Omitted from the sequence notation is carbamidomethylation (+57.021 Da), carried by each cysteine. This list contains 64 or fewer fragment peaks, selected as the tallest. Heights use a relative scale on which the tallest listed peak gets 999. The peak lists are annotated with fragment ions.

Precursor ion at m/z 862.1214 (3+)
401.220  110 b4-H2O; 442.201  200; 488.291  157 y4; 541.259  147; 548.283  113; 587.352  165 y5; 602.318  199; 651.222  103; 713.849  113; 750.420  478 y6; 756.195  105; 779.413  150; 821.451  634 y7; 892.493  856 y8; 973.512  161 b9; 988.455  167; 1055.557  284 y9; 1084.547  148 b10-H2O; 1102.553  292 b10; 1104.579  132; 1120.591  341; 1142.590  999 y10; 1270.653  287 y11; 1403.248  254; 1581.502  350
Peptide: FALSIEPTNEVLQSYAAYVAELR - 90%
Molecular formula: C118H182N28O37 | Monoisotopic mass: 2583.3221 Da | Matched intensity: 66% | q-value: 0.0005 | Precursor neutral mass: 2583.342 Da | Order taken from the database: F1-N9, V11-L12, A20-R23

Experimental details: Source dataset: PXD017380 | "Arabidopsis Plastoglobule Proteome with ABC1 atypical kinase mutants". Material from Arabidopsis thaliana was analysed. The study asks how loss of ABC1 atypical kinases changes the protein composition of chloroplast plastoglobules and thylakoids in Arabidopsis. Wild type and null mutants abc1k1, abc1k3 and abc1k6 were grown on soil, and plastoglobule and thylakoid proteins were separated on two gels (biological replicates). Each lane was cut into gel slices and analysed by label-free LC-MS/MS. The sample: strain: Col-0; time: 2.5 weeks growth; medium: soil, 16 hour photoperiod. Proteins were subjected to digestion with trypsin. Acquisition instrument: Q Exactive.